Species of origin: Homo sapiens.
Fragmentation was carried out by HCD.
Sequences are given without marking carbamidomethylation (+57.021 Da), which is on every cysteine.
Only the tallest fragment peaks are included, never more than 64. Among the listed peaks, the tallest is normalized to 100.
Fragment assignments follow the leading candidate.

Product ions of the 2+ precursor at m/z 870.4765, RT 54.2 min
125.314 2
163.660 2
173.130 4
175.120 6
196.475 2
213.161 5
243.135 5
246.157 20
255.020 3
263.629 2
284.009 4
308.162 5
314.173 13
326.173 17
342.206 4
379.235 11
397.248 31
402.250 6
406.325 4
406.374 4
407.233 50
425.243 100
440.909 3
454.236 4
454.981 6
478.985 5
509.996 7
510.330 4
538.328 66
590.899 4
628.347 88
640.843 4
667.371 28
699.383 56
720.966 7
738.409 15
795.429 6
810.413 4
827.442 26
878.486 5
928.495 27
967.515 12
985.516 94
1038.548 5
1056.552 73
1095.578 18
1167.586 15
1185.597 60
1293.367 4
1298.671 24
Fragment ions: y1 +R = 175.120, y2 +A = 246.157, y4 +GV = 402.250, y6 +PE = 628.347, y7 +A = 699.383, y8 +Q = 827.442, y9 +T = 928.495, y10 +G = 985.516, y11 +A = 1056.552, y12 +E = 1185.597, y13 +L = 1298.671, y8-NH3 = 810.413, y10-H2O = 967.515, y11-H2O = 1038.548, y12-H2O = 1167.586, y13-H2O++ = 640.843, b3-NH3 = 326.173, b4-NH3 = 425.243, b5-NH3 = 538.328, b6-NH3 = 667.371, b7-NH3 = 738.409, b8-NH3 = 795.429, b11-NH3 = 1095.578, internal VL = 213.161, internal LE = 243.135, internal LEA = 314.173, internal VLE = 342.206, internal PEGVA = 454.236
Top candidate: QITVLEAGTQAPEGVAR
Probability correct: 99%
Modified residues: none; Chemical formula: C74H126N22O26; Intensity explained: 83%; Bonds covered: 11 of 16; Source protein: CDK5 regulatory subunit-associated protein 3 (CDK5RAP3, Q96JB5); Organism: Homo sapiens; Precursor neutral mass: 1738.938 Da; Order not fixed by the main ion series: Q1-V4, P12-E13, G14-V15